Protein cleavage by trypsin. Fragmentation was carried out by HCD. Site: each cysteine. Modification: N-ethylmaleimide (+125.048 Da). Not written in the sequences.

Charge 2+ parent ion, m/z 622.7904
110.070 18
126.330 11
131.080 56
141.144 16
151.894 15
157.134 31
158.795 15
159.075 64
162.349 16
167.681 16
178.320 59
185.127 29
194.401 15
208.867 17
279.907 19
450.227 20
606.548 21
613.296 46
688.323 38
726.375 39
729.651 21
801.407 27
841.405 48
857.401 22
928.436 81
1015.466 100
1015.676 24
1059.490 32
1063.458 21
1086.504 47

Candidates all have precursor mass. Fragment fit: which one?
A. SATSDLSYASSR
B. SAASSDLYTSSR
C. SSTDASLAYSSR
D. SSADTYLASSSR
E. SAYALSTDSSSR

Answer: B
Ion matches (b and y): 2 for A, 8 for B, 0 for C, 0 for D and 2 for E.

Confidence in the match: almost certain
Explained peaks: 1015.47 -> y9, 928.44 -> y8, 159.08 -> b2, 131.08 -> a2, 841.41 -> y7, 1086.50 -> y10, 613.30 -> y5, 726.38 -> y6, 450.23 -> y4